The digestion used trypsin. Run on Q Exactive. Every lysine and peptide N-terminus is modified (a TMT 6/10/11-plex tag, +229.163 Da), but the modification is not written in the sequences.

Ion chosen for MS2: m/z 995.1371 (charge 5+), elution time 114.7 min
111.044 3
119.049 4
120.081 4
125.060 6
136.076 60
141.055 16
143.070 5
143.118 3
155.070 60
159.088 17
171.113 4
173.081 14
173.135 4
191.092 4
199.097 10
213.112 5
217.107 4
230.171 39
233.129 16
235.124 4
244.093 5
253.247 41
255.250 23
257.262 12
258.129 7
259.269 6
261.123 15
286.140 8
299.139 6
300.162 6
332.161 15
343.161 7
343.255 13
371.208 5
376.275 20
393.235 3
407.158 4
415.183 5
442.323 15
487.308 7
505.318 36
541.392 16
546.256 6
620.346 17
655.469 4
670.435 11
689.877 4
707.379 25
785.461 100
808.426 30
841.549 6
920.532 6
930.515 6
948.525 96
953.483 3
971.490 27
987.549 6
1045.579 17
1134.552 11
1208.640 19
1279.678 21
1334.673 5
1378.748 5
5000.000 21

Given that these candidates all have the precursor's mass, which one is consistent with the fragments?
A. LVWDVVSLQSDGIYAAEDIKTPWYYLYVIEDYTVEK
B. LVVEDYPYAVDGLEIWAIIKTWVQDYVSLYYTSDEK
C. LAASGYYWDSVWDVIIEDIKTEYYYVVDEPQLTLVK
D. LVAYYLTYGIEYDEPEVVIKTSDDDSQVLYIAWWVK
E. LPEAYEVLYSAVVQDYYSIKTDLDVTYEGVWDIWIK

Candidate B. How many b and y ions match? 4 for A, 18 for B, 2 for C, 3 for D and 2 for E.

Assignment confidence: secure
Fragment matches:
m/z 136.076: imm. Y
m/z 143.118: int(AV-CO)
m/z 171.113: int(AV)
m/z 230.171: cleaved tag
m/z 233.129: int(YP-CO)
m/z 244.093: int(QD)
m/z 261.123: int(YP)
m/z 286.140: int(AVD)
m/z 332.161: int(PYA)
m/z 343.161: int(VQD)
m/z 343.255: b1
m/z 371.208: int(IWA)
m/z 376.275: y1
m/z 407.158: int(QDY)
m/z 415.183: int(DGLE)
m/z 442.323: b2
m/z 487.308: y2-H2O
m/z 505.318: y2
m/z 541.392: b3
m/z 546.256: int(PYAVD)
m/z 620.346: y3
m/z 655.469: int(AIIK)
m/z 670.435: b4
m/z 707.379: y4
m/z 785.461: b5
m/z 808.426: y5
m/z 920.532: a6
m/z 930.515: b6-H2O
m/z 948.525: b6
m/z 953.483: y6-H2O
m/z 971.490: y6
m/z 1045.579: b7
m/z 1134.552: y7
m/z 1208.640: b8
m/z 1279.678: b9
m/z 1334.673: y9
m/z 1378.748: b10